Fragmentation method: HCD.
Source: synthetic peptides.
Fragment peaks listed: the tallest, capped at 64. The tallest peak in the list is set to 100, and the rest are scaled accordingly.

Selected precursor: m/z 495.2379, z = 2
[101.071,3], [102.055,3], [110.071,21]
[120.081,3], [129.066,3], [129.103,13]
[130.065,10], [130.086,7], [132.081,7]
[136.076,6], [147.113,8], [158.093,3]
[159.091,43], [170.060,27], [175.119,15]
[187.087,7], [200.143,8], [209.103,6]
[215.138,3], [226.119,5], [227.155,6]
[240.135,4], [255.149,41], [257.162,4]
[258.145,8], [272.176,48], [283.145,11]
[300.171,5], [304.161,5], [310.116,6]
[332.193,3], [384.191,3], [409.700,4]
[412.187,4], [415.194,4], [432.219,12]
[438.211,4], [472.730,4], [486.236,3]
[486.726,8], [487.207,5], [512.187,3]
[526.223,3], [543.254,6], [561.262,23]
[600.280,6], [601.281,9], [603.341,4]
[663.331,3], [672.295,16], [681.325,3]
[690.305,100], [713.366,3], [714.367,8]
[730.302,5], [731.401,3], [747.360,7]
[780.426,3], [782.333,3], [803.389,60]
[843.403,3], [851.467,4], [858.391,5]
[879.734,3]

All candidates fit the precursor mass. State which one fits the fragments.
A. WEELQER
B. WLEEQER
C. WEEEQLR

Candidate B, WLEEQER.

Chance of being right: 0.99
Interpreted peaks: 101.071 = imm. Q | 102.055 = imm. E | 158.093 = y1-NH3 | 159.091 = imm. W | 175.119 = y1 | 272.176 = a2 | 300.171 = b2 | 304.161 = y2 | 415.194 = y3-NH3 | 432.219 = y3 | 486.236 = precursor-H2O^2 | 486.726 = precursor-NH3^2 | 543.254 = y4-H2O | 561.262 = y4 | 672.295 = y5-H2O | 690.305 = y5 | 803.389 = y6